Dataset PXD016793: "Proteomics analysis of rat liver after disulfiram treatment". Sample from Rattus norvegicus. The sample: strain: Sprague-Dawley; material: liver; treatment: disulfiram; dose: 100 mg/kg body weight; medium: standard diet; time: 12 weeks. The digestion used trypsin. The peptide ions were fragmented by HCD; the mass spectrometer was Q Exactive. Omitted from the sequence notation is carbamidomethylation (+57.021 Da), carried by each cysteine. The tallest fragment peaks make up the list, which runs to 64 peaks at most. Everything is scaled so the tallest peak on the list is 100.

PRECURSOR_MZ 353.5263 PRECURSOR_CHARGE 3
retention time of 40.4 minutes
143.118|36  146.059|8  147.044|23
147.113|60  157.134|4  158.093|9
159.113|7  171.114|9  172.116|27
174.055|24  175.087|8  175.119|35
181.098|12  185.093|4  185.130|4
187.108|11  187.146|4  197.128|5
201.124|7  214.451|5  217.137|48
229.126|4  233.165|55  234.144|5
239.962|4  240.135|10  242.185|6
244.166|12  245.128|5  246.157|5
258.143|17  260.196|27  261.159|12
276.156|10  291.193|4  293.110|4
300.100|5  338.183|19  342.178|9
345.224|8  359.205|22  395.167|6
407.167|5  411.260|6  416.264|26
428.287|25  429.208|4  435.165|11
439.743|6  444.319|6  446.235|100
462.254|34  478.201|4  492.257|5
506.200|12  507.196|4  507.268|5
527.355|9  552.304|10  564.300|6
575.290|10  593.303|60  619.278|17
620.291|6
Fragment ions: 147.113 y1, 260.196 y2, 242.185 y2-H2O, 439.743 y8-NH3++, 444.319 y4, 478.201 b4, 291.193 y5++, 187.146 y3++
Plausible peptides:
* YQGEHALLK | fairly high, 90%
Modified residues: none
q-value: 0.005
Observed mass: 1057.557 Da
Residues whose order the peaks leave open: Y1-E4